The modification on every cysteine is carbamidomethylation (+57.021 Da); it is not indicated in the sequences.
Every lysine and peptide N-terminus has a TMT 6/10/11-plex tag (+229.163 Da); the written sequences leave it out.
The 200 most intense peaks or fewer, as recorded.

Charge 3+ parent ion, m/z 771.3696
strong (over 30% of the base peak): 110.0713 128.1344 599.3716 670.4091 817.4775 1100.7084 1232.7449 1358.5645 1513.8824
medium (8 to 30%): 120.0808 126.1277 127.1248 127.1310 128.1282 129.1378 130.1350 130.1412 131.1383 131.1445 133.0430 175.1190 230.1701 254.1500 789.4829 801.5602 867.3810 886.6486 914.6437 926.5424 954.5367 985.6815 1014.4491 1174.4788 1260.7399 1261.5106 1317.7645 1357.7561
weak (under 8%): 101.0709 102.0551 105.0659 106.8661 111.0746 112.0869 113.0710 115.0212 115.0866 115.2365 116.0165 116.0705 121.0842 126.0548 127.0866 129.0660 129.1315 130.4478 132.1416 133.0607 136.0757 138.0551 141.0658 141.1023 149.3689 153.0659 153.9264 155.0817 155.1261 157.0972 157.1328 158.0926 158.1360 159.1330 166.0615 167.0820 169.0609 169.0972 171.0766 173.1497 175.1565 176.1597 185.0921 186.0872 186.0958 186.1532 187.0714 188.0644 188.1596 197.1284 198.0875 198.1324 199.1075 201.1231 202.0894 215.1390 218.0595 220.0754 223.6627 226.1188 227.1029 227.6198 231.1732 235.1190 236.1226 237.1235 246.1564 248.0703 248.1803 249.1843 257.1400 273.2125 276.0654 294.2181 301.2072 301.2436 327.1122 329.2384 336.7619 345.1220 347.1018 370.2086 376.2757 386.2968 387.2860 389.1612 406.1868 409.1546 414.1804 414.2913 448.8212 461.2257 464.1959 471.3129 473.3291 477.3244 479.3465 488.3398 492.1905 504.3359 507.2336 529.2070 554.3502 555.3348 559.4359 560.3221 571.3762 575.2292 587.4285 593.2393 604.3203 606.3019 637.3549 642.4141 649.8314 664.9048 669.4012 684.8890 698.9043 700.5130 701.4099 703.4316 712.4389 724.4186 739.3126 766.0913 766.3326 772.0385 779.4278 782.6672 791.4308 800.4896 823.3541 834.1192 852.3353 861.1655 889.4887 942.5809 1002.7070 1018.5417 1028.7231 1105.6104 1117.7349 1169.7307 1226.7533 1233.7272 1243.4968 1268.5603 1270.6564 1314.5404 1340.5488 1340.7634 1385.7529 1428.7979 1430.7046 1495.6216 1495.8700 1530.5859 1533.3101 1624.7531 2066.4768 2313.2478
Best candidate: ALGQAFHPSCFTCVTCAR
Confidence: very high
Modifications: only the fixed ones; Theoretical neutral mass: 2311.0863 Da; Mass error: +0.3 ppm; Precursor neutral mass: 2311.087 Da
Annotated peaks: 101.0709 = imm(Q), 110.0713 = imm(H), 111.0746 = imm(H) isotope, 112.0869 = imm(R-NH3), 120.0808 = imm(F), 121.0842 = imm(F) isotope, 126.1277 = reporter ion, 127.1248 = reporter ion, 127.1310 = reporter ion, 128.1282 = reporter ion, 128.1344 = reporter ion, 129.1315 = reporter ion, 129.1378 = reporter ion, 130.1350 = reporter ion, 130.1412 = reporter ion, 131.1383 = reporter ion, 131.1445 = reporter ion, 132.1416 = reporter ion isotope, 133.0430 = imm(C(cam)), 157.0972 = PS-CO internal, 158.0926 = y(1)-NH3, 167.0820 = PS-H2O internal, 175.1190 = y(1), 185.0921 = PS internal, 186.0872 = GQ internal, 186.0958 = PS internal isotope, 201.1231 = VT internal, 220.0754 = SC-CO internal, 230.1701 = cleaved tag, 231.1732 = cleaved tag isotope, 235.1190 = HP internal, 236.1226 = HP internal isotope, 246.1564 = y(2), 248.0703 = SC internal, 273.2125 = a(1), 301.2072 = b(1), 327.1122 = PSC-H2O internal, 345.1220 = PSC internal, 370.2086 = LGQA internal, 386.2968 = a(2), 389.1612 = y(3)-NH3, 406.1868 = y(3), 409.1546 = CFT internal, 414.2913 = b(2), 471.3129 = b(3), 492.1905 = PSCF internal, 507.2336 = y(4), 571.3762 = a(4), 593.2393 = PSCFT internal, 599.3716 = b(4), 606.3019 = y(5), 642.4141 = a(5), 649.8314 = b(10)++, 670.4091 = b(5), 739.3126 = y(12)-H2O++, 766.3326 = y(6), 789.4829 = a(6), 817.4775 = b(6), 867.3810 = y(7), 926.5424 = a(7), 954.5367 = b(7), 1014.4491 = y(8), 1174.4788 = y(9), 1243.4968 = y(10)-H2O, 1261.5106 = y(10), 1340.5488 = y(11)-H2O, 1358.5645 = y(11), 1495.6216 = y(12)

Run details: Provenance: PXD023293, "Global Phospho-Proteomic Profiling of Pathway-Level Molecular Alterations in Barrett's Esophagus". The sample was taken from Homo sapiens. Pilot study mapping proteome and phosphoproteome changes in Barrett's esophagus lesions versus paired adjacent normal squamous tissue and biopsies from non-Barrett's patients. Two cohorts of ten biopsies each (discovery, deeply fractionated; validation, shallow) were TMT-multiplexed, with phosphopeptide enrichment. The sample: material: esophageal biopsy; multiplexed: Barrett's esophagus, paired adjacent normal and non-Barrett's control biopsies. Enzyme: trypsin. MS instrument: Q Exactive HF-X. Processing: isotope clusters collapsed and converted to charge 1; other peaks left as measured.